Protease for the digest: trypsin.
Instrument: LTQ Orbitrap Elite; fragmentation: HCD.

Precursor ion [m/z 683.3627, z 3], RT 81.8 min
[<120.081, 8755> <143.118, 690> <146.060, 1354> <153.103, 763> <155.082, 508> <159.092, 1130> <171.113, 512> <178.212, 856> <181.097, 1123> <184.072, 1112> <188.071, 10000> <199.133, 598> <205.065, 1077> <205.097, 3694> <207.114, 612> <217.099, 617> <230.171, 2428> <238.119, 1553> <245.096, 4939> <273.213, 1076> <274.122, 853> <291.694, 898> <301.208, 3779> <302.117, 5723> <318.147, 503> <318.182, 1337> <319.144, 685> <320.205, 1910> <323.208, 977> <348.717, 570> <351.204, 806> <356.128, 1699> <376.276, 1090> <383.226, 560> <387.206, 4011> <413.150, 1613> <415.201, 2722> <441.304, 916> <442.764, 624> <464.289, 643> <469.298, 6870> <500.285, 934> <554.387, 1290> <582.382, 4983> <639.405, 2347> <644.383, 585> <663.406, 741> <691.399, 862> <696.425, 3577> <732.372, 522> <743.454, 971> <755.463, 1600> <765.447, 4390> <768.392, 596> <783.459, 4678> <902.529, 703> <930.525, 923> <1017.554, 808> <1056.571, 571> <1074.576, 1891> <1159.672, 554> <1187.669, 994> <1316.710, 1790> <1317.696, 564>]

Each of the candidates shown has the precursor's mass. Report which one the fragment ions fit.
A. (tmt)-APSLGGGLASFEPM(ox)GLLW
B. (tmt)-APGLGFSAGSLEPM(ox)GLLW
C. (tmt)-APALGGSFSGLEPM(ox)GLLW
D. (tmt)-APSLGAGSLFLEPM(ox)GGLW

The peptide is (tmt)-APALGGSFSGLEPM(ox)GLLW (C). Number of matched b and y ions: 6 for A, 8 for B, 14 for C and 4 for D.

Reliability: good, 90%
Other candidates: (tmt)-APALGGSFSGLEP(ox)MGLLW - speculative, 10%
Fragment annotation, taking the likeliest candidate:
  120.081 Imm-F
  143.118 int LG-CO
  159.092 Imm-W
  171.113 int LG
  205.065 int M(ox)G
  205.097 y1
  217.099 int PM(ox)-CO
  230.171 whole tag
  245.096 int PM(ox)
  273.213 a1
  301.208 b1
  302.117 int PM(ox)G
  318.147 int M(ox)GL
  318.182 y2
  415.201 int PM(ox)GL
  441.304 a3
  469.298 b3
  554.387 a4
  582.382 b4
  639.405 b5
  696.425 b6
  732.372 y6
  755.463 a7
  765.447 b7-H2O
  783.459 b7
  902.529 a8
  930.525 b8
  1017.554 b9
  1056.571 b10-H2O
  1074.576 b10
  1159.672 a11
  1187.669 b11
  1316.710 b12